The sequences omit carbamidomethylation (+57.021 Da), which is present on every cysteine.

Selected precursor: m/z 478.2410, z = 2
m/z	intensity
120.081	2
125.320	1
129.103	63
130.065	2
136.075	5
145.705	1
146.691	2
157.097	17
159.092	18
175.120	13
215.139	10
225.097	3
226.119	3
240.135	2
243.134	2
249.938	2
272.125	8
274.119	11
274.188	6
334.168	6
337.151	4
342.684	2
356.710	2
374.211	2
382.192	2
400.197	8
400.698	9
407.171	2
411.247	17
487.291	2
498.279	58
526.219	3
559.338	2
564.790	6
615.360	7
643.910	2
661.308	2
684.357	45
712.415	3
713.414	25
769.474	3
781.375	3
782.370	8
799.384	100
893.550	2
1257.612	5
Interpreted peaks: {"y1": 175.120, "y2": 274.188, "y3": 411.247, "y4": 498.279, "y5": 684.357, "y5^2": 342.684, "y6": 799.384, "y6^2": 400.197, "b2": 157.097, "b3": 272.125, "y5-NH3^2": 334.168, "a2": 129.103, "int SH": 225.097, "int WS": 274.119, "immonium W": 159.092}
Best match: GVDWSHVR (confidence 99%)
Molecular formula: C42H62N14O12 | Calculated monoisotopic mass: 954.4672 Da | Intensity explained: 75% | Bond coverage: 6 of 7 | Order taken from the database: G1-V2

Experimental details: Species listed for the study: Spodoptera frugiperda and Trichoplusia ni. Sample conditions: strain: High Five; material: cells; extract: tryptic peptides, high pH reversed-phase prefractionated; method: MaxQuant Andromeda peak list, HCD FTMS. The sample was digested using trypsin. Fragment peaks have been charge-reduced to 1+ wherever their charge could be determined.